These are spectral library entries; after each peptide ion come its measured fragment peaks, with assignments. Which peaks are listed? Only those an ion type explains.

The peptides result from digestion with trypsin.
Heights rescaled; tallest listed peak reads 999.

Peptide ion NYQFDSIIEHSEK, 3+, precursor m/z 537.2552
(101.073,237) [immonium Q]
(120.081,717) [immonium F]
(136.076,999) [immonium Y]
(250.119,389) [a2]
(500.248,217) [y4]
(611.271,108) [y5-H2O]
(629.288,267) [y5]
(742.374,486) [y6]
(855.462,131) [y7]
(942.492,179) [y8]
(1057.522,163) [y9]
(1315.631,293) [y11-NH3]
Posterior probability: 0.90
Close rivals: NYQFDSLIEHSEK, 0.10